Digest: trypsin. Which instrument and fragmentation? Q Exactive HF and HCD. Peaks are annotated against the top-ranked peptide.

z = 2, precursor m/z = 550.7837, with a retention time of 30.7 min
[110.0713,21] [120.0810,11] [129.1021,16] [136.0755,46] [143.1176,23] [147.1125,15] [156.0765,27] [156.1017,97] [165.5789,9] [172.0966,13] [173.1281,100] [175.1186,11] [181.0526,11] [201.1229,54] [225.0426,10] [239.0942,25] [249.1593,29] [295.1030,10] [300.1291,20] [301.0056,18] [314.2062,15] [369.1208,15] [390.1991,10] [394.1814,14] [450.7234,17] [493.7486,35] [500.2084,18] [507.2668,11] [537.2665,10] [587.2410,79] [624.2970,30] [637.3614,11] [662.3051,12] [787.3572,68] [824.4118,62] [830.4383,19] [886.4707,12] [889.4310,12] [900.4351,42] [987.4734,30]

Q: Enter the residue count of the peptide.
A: Residues: 10.

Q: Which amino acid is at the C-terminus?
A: H = histidine.

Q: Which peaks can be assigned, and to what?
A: 156.0765 (y1+), 300.1291 (y3+), 500.2084 (y5+), 587.2410 (y6+), 787.3572 (y7+), 394.1814 (y7++), 900.4351 (y8+), 450.7234 (y8++), 507.2668 (y9++), 201.1229 (b2+), 314.2062 (b3+), 173.1281 (a2+), 110.0713 (Imm-H)

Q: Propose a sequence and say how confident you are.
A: {"SLLK[+72.0211]SAESGH": "90%"}

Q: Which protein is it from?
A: Hexamerin (KUF71_010212, A0AAE1HGS4, Frankliniella fusca), residues 676 to 685; number of other genes with the same peptide: 1.

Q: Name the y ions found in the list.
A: y1, y3, y5, y6, y7, y8 and y9.

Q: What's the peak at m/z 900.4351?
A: The ion y8+ gives the peak at m/z 900.4351; it corresponds to the last 8 residues (LKSAESGH), charge 1+.